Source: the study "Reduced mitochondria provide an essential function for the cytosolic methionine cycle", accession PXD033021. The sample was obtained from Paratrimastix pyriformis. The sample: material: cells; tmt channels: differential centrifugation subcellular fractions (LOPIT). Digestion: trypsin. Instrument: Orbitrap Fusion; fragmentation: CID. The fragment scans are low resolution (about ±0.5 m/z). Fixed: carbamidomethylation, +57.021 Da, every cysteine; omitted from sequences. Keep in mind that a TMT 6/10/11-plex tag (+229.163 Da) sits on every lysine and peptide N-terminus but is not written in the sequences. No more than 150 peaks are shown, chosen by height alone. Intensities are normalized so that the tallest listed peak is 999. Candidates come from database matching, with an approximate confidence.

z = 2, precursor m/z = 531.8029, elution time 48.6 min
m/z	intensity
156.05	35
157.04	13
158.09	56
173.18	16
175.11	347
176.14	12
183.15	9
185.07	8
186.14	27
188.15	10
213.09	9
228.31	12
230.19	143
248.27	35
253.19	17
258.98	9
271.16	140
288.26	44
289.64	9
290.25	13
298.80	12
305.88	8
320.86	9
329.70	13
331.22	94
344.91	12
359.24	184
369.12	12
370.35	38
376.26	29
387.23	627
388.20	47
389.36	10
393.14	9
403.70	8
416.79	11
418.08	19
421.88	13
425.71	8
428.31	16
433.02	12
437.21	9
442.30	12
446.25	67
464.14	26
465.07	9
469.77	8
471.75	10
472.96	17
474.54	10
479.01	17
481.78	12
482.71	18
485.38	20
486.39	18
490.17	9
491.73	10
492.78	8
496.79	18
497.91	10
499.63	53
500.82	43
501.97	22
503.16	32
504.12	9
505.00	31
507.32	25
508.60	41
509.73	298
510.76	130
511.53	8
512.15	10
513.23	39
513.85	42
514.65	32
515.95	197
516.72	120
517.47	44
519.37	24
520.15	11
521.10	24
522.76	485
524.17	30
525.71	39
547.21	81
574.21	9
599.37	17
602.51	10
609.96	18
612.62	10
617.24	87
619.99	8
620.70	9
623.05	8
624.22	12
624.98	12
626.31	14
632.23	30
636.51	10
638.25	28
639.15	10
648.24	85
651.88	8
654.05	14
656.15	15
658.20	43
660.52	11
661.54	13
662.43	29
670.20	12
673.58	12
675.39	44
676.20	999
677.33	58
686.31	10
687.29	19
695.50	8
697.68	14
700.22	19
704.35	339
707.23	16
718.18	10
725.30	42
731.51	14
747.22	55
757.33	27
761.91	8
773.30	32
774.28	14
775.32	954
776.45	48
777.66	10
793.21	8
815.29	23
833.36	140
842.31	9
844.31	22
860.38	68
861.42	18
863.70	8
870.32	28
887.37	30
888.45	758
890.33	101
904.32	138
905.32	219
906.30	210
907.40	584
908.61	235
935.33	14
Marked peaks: y1-NH3 at 158.09, y1 at 175.11, y2-NH3 at 271.16, y2 at 288.26, a1 at 331.22, b1 at 359.24, y3 at 387.23, y3 isotope at 388.20, b2 at 446.25, precursor-H2O++ at 522.76, b3 at 547.21, y5 at 617.24, b4-H2O at 658.20, b4 at 676.20, b4 isotope at 677.33, y6 at 704.35, b5-H2O at 757.33, b5 at 775.32, b5 isotope at 776.45, b6 at 888.45
Likeliest peptide: ESTEVLR
Confidence in the match: 99%
Molecular formula: C42[13C]4H80N11[15N]O16
Calculated monoisotopic mass: 1061.5920 Da
Cleavages seen: 6 of 6
From protein: Dynein heavy chain 8 (PAPYR_5947, A0ABQ8ULL9)
Residues: 2033-2039
Taxon: Paratrimastix pyriformis
Observed mass: 1061.591 Da
Order not fixed by the main ion series: none